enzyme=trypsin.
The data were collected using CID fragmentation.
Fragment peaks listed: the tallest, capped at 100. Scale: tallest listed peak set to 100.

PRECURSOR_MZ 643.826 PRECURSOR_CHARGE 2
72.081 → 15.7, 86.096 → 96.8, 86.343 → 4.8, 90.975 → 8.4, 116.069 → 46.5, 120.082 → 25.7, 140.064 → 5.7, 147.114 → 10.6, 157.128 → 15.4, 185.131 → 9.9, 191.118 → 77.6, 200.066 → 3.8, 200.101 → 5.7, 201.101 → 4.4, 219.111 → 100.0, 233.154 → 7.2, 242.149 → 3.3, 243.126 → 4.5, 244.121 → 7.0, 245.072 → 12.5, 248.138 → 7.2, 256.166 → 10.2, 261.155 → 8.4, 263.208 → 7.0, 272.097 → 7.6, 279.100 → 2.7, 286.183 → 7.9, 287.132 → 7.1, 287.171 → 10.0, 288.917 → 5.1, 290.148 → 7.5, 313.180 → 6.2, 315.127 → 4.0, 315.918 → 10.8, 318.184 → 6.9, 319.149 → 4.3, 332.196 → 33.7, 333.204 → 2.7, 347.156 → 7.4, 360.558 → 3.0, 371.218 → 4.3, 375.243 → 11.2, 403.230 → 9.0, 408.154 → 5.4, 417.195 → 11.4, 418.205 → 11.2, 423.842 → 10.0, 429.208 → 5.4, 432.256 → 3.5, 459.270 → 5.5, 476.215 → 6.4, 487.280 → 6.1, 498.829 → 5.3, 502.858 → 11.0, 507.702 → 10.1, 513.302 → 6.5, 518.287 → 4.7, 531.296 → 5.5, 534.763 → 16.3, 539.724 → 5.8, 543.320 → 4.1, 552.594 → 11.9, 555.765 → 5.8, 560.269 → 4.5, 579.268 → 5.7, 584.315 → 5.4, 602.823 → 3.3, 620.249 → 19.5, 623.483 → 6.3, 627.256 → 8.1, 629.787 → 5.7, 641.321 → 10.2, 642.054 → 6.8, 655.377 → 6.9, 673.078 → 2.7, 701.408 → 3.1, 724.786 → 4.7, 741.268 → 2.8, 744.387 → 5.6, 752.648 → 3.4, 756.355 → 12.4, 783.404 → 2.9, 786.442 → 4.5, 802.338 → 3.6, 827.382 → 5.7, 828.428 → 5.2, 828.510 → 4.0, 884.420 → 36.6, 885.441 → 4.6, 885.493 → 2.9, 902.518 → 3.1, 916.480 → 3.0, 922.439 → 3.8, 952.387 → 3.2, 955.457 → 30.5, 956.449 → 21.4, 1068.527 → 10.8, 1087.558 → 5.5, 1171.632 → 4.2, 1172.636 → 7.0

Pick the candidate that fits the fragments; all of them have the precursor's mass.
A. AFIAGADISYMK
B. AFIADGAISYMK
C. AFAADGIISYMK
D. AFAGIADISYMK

It's A: AFIAGADISYMK.

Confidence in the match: secure, 99%
Marked peaks:
- b2, 219.111
- immonium L/I, 86.096
- a2, 191.118
- y8, 884.420
- b3, 332.196
- y9, 955.457
- immonium F, 120.082
- y10++, 534.763
- y6, 756.355
- y10, 1068.527
- y1, 147.114
- y5, 641.321
- b4, 403.230
- int FI, 261.155
- int AGA, 200.101
- y7, 827.382
- b6, 531.296
- b9-H2O, 828.428
- b2-H2O, 201.101
- int AGAD, 315.127
- int IAG, 242.149